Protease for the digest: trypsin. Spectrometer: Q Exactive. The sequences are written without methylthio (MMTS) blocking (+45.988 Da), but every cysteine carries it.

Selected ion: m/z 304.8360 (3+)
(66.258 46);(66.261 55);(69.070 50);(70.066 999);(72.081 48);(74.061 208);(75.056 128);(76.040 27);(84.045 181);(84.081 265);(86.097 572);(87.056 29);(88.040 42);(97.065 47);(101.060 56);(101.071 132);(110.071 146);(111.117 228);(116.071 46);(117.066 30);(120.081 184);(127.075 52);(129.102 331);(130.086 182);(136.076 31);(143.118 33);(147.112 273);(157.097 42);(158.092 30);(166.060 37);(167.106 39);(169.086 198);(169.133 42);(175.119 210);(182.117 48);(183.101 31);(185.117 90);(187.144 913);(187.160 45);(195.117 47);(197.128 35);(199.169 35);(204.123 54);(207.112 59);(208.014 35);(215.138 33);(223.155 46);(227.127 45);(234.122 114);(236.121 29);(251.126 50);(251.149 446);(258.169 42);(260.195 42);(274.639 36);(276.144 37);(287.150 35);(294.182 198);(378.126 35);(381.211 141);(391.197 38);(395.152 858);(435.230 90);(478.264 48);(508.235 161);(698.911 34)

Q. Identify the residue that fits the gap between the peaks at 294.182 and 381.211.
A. A gap of 87.029 fits serine (S), residue mass 87.032.

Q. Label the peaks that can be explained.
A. 147.112 -> y1, 74.061 -> y1²⁺, 294.182 -> y2, 381.211 -> y3, 478.264 -> y4, 251.149 -> b2, 435.230 -> b4, 129.102 -> y1-H2O, 130.086 -> y1-NH3, 274.639 -> y5-NH3²⁺, 391.197 -> y7-H2O²⁺, 223.155 -> a2, 70.066 -> imm P, 84.081 -> imm K-NH3, 86.097 -> imm L/I, 110.071 -> imm H, 120.081 -> imm F

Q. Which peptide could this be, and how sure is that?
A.
  LHPSPSFK, probability 98%

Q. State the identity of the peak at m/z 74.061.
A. m/z 74.061 is assigned as y1²⁺, that is, the last residue (K), charge 2+.

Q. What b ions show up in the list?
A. b2 and b4.